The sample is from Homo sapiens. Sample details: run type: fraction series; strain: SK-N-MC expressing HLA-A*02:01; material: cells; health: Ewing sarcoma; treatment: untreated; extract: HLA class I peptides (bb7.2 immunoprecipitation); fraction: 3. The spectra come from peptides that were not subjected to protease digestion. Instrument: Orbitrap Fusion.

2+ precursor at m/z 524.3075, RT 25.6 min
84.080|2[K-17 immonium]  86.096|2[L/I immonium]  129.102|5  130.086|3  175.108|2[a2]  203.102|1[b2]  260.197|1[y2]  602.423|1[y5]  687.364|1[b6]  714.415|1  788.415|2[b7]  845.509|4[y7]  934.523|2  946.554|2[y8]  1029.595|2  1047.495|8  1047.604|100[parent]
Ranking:
* TTNEKITKL - fairly high
PTMs: none; Elemental formula: C45H82N12O16; Precursor error: +3.1 ppm; Share of listed intensity explained: 85%; Cleavages seen: 5 of 8; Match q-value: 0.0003; Source protein: AT-rich interactive domain-containing protein 1A (ARID1A, O14497); Location: 1003-1011; Species: Homo sapiens; Order not shown by the fragments: N3-E4, K5-I6, K8-L9